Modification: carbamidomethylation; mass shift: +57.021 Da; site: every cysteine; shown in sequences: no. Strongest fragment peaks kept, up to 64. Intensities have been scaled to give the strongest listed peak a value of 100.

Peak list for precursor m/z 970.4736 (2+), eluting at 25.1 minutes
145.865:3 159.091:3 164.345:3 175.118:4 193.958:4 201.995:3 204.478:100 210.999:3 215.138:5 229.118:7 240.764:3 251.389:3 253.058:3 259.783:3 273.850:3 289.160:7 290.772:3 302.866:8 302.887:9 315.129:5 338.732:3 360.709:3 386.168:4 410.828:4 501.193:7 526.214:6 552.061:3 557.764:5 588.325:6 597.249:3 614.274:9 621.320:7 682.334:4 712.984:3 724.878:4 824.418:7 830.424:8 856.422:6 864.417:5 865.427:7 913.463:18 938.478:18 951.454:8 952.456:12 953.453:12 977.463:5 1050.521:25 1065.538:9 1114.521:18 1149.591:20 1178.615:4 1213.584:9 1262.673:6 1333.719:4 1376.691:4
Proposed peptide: LDAENAIVHM[Oxidation]GGQWLGGR, confident, 99%
Chemical formula: C83H130N26O26S
Calculated mass: 1938.9370 Da
Share of listed intensity explained: 44%
Bond coverage: 9 of 17
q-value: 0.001
Protein: Nucleolysin TIAR (Tial1, P70318)
Residues: 166-183
Species: Mus musculus
Order taken from the database: L1-D2, A3-A6, G11-Q13, W14-L15
Interpreted peaks: y1 (175.118), y3 (289.160), y5 (588.325), y8 (830.424), y9 (977.463), y10 (1114.521), y10++ (557.764), y11 (1213.584), y16++ (856.422), b2 (229.118), b6 (614.274), y9-CH4SO (913.463), y10-CH4SO (1050.521), y11-CH4SO (1149.591), y12-CH4SO (1262.673), y13-CH4SO (1333.719), y16-CH4SO++ (824.418), b5-NH3 (526.214), b6-NH3 (597.249), prec-CH4SO++ (938.478), internal-AEN (315.129), internal-AENA (386.168), Imm-W (159.091)

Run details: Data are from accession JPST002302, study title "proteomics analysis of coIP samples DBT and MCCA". The biological material was derived from Mus musculus. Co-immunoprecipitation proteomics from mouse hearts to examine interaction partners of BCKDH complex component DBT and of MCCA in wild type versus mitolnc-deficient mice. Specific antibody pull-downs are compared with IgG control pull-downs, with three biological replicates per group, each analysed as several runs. Heart lysates in RIPA buffer immunoprecipitated with anti-DBT, anti-MCCA or IgG on protein G beads; tryptic peptides analysed label-free by nanoLC C18 on Q Exactive HF, positive ESI, data-dependent acquisition. Sample details: genotype: wild type; treatment: IgG control pull-down. Digestion: trypsin. Fragmentation method: HCD.